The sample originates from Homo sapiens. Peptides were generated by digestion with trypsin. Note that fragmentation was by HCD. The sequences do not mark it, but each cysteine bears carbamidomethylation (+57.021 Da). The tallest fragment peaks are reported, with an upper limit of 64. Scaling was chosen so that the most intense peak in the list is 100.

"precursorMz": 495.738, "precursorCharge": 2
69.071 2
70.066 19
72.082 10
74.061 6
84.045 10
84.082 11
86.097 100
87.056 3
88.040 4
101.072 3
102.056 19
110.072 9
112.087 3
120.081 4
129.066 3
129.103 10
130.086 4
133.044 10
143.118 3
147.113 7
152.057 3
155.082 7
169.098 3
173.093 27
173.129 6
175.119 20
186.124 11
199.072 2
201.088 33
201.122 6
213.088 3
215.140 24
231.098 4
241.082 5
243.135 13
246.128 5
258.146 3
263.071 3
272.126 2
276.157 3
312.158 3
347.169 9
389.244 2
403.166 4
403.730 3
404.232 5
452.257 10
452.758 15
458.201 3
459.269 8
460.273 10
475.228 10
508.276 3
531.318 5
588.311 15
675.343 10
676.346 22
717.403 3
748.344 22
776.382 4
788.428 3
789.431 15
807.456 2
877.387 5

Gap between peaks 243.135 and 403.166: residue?
The difference is 160.031, which corresponds to cysteine (C) with carbamidomethylation, residue mass 160.031.

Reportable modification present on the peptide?
No, none.

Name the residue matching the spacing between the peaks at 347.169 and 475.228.
The gap equals 128.059 and corresponds to glutamine (Q), which has a residue mass of 128.059.

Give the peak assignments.
175.119 y1+ +R
347.169 y3+ +GD
475.228 y4+ +Q
588.311 y5+ +L
748.344 y6+ +C
877.387 y7+ +E
243.135 b2+ +IE
403.166 b3+ +C
458.201 y4-NH3+
215.140 a2+
84.045 E-H2O immonium
86.097 L/I immonium
88.040 D immonium
101.072 Q immonium
102.056 E immonium
112.087 R-NH3 immonium
133.044 C(cam) immonium

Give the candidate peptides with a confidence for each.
{"IECLQGDR": 0.99}

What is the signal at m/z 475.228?
That's y4+ at m/z 475.228, in other words the last 4 residues (QGDR), charge 1+.

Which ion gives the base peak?
m/z: 86.097 | Ion: L/I immonium | Description: the immonium ion of leucine or isoleucine

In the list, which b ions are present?
b2 and b3.